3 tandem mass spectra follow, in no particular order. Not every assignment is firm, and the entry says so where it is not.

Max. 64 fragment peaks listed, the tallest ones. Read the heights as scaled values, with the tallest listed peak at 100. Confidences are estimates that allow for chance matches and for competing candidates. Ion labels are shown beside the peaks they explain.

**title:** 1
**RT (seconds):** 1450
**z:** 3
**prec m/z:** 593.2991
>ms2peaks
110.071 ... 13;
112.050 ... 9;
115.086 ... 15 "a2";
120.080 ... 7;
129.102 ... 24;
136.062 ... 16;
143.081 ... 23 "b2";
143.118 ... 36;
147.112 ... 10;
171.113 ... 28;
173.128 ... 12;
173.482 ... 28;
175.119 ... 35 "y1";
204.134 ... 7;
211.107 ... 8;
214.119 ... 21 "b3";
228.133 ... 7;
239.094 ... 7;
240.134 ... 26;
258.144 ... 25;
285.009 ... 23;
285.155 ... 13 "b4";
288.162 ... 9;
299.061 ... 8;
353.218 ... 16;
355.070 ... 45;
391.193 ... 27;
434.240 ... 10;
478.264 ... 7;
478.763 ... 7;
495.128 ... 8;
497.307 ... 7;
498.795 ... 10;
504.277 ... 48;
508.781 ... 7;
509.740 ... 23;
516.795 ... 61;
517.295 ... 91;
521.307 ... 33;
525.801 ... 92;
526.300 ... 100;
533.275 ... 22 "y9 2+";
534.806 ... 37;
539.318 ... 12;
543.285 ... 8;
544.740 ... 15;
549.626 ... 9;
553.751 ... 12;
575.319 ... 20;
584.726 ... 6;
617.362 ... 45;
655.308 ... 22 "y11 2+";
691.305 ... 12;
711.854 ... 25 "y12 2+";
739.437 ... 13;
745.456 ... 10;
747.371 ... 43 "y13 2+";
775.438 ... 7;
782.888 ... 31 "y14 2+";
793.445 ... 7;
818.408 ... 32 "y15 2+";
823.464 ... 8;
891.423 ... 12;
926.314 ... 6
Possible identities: {"AAAAAIEDGRTTYTPNR": "strong"}
Precursor error: -0.0 ppm

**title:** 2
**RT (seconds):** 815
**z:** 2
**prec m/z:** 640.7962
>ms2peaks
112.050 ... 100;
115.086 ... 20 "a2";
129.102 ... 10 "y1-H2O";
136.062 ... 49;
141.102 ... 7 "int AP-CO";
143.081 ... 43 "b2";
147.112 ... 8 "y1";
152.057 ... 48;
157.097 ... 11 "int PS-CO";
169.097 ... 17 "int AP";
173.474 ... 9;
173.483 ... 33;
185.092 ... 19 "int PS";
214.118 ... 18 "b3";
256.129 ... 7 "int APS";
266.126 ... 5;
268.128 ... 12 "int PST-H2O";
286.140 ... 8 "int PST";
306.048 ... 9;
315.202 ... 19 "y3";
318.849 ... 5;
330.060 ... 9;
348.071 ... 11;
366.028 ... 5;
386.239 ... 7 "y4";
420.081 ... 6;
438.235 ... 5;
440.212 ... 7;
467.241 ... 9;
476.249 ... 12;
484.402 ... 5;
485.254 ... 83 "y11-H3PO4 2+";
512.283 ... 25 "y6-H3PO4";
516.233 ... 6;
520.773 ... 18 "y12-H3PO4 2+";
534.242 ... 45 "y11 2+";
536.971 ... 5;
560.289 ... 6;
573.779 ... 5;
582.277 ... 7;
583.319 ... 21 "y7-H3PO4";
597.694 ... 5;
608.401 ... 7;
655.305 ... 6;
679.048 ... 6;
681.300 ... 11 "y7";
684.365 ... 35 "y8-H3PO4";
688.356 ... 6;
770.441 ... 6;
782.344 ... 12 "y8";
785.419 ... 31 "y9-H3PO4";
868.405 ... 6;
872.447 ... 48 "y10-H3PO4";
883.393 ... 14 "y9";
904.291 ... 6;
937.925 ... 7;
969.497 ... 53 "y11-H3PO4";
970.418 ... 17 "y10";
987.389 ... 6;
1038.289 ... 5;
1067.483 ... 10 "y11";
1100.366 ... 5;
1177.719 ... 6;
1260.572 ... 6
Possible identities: {"AAAPSTTAGS(+79.97)APAK": "very strong"}
Precursor error: -2.4 ppm

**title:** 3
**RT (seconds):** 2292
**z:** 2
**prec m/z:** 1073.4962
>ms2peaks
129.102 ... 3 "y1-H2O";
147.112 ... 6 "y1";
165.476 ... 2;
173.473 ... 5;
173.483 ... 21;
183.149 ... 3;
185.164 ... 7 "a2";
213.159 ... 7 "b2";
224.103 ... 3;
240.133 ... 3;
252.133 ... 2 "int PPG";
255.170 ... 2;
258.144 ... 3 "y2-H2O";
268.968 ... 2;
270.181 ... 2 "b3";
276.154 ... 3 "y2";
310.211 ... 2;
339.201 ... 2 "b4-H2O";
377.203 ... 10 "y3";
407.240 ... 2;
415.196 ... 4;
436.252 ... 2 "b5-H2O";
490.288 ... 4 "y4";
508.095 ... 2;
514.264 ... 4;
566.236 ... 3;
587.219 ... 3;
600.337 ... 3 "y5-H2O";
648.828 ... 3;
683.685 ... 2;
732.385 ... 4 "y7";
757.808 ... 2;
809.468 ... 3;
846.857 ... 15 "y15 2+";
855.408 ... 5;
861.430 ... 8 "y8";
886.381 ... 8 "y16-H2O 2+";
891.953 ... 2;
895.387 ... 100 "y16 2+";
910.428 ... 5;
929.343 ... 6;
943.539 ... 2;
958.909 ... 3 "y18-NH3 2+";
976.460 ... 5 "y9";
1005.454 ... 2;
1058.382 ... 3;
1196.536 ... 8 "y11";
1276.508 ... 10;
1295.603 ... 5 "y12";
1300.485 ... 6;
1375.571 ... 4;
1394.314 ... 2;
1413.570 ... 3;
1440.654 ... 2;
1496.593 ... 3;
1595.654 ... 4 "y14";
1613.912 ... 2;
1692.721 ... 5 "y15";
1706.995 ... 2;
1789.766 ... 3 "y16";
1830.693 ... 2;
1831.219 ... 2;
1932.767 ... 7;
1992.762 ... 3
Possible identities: {"LVGSPPGY(+79.97)VGYDEGGQLTEK": "weak", "LVGSPPGYVGY(+79.97)DEGGQLTEK": "very weak"}
The doubt is over which residue is modified.

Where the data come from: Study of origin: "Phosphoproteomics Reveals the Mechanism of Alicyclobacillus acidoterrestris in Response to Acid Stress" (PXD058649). Sample organism: Alicyclobacillus acidoterrestris. Conditions of this sample: material: cells; medium: AAM medium. Protease for the digest: trypsin. Measured on Q Exactive HF (HCD).